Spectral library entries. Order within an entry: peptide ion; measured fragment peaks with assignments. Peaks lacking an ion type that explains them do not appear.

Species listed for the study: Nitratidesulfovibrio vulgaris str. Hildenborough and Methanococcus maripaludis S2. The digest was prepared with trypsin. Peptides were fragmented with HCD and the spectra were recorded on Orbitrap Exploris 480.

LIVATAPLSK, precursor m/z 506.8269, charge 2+
129.103:24 y1-H2O,
130.087:4 y1-NH3,
143.118:7 internal-VA-CO,
147.113:7 y1,
171.113:7 internal-VA,
173.129:13 internal-LS-CO,
199.181:96 a2,
201.124:5 internal-LS,
227.176:48 b2,
234.146:8 y2,
326.245:7 b3,
384.736:5 y8-H2O 2+,
426.274:5 y4-H2O,
444.283:60 y4,
515.322:13 y5,
616.369:34 y6,
669.398:5 y7-H2O,
687.407:57 y7,
768.468:6 y8-H2O,
786.475:100 y8,
899.553:5 y9
Match probability: 99%

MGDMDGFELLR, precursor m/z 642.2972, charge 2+
104.053:84 Imm-M,
120.081:15 Imm-F,
161.075:6 a2,
175.120:26 y1,
189.070:18 b2,
219.081:10 internal-DM-CO,
247.076:7 internal-DM,
288.204:9 y2,
304.097:74 b3,
401.289:15 y3,
419.125:12 internal-GDMD,
530.332:22 y4,
550.164:8 b5,
677.402:16 y5,
734.423:100 y6,
849.450:98 y7,
980.492:48 y8,
1095.519:37 y9,
1134.530:7 y10-H2O,
1152.539:89 y10
Match probability: 99%

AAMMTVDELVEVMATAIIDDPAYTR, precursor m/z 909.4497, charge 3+
104.053:29 Imm-M,
274.123:24 b3,
276.168:5 y2,
375.172:4 internal-MATA,
405.163:7 b4,
488.196:6 b5-H2O,
506.211:8 b5,
587.269:13 b6-H2O,
605.283:6 b6,
607.322:100 y5,
722.349:28 y6,
837.378:52 y7,
849.348:6 b8,
944.425:6 b9-H2O,
950.462:71 y8,
962.435:9 b9,
1043.493:5 b10-H2O,
1061.506:11 b10,
1063.545:57 y9,
1134.584:25 y10,
1172.540:5 b11-H2O,
1190.549:21 b11,
1235.631:20 y11,
1289.624:14 b12,
1306.667:12 y12
Match probability: 99%